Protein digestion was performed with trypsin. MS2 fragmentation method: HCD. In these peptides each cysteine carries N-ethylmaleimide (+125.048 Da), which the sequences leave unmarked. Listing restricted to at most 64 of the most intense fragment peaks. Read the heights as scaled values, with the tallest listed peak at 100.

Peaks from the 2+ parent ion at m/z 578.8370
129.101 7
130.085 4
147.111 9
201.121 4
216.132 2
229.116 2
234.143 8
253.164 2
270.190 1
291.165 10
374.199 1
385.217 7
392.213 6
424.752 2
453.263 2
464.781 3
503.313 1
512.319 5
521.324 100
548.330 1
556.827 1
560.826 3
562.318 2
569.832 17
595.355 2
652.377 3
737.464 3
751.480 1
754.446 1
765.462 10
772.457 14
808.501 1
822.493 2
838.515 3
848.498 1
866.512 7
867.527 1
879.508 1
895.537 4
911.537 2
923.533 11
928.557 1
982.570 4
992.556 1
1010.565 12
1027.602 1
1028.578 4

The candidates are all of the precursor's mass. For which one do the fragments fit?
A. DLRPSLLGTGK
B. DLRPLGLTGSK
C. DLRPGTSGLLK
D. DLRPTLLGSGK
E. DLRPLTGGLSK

Choose B, DLRPLGLTGSK.

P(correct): 99%
Fragment ions:
  129.101 y1-H2O
  130.085 y1-NH3
  147.111 y1
  201.121 a2
  216.132 y2-H2O
  229.116 b2
  234.143 y2
  270.190 int(LR)
  291.165 y3
  374.199 y4-H2O
  385.217 b3
  392.213 y4
  424.752 b8-H2O++
  453.263 b9-H2O++
  464.781 y9++
  512.319 y10-H2O++
  521.324 y10++
  562.318 y6
  569.832 parent-H2O++
  595.355 b5
  652.377 b6
  737.464 a7
  754.446 y8-H2O
  765.462 b7
  772.457 y8
  838.515 a8
  848.498 b8-H2O
  866.512 b8
  895.537 a9
  911.537 y9-NH3
  923.533 b9
  928.557 y9
  982.570 a10
  992.556 b10-H2O
  1010.565 b10